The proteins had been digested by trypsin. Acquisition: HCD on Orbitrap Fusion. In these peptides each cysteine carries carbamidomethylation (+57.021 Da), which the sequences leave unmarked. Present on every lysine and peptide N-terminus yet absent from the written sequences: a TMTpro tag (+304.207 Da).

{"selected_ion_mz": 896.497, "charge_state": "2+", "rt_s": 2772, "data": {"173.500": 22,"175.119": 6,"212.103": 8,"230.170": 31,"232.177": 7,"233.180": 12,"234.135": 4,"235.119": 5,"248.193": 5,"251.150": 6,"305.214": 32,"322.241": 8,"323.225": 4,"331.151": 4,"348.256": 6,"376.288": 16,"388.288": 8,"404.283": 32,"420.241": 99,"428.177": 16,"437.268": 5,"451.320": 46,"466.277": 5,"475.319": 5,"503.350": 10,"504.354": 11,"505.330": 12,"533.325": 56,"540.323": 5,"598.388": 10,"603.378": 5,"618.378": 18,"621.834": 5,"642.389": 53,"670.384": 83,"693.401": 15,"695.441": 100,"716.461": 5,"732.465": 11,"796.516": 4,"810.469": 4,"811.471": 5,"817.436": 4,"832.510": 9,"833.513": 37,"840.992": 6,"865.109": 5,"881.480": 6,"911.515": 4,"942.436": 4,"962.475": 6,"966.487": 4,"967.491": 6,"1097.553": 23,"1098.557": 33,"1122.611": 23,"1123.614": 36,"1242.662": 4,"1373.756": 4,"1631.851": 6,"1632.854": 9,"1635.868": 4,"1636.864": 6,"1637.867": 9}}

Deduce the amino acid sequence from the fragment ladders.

The precursor sits at m/z 896.497 with charge 2+, so the neutral mass is 1790.979 Da.

y fragments, read from the C-terminus, starting with one water and one proton (19.018):
y1 451.320: +432.302 = K(+304.21)
y2 598.388: +147.068 = F
y3 695.441: +97.053 = P
y4 810.469: +115.028 = D
y5 911.515: +101.046 = T
y7 1122.611: +211.096 = a gap, perhaps N + P
Between the last y ion and the whole peptide (MH+): 669.38 = a gap of unknown composition

b ladder (N-terminus first), start = proton (1.007):
b1 420.241: +419.234 = D with the terminal +304.21
b2 533.325: +113.084 = L/I
b3 670.384: +137.059 = H
b5 881.480: +211.096 = a gap, perhaps N + P
b7 1097.553: +216.073 = a gap, perhaps D + T, or E + S
End of the b ladder to MH+ - H2O: 676.42 = a gap of unknown composition

Together the steps give DLH[211.096]TDPFK, with each open stretch written as its mass. Mass does not tell L from I, so L stands for either.

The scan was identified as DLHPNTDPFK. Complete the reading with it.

211.096 Da is PN, whose residues add up to 211.096.
The peptide's calculated mass is 1790.981 Da.

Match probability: 0.99
Explained peaks: {"695.441": "y(3)", "420.241": "b(1)", "670.384": "b(3)", "533.325": "b(2)", "642.389": "a(3)", "451.320": "y(1)", "305.214": "whole tag", "1097.553": "b(7)", "1122.611": "y(7)", "428.177": "internal-PNTD", "505.330": "a(2)", "598.388": "y(2)", "212.103": "internal-PN", "251.150": "internal-LH", "881.480": "b(5)", "235.119": "internal-HP", "911.515": "y(5)", "810.469": "y(4)"}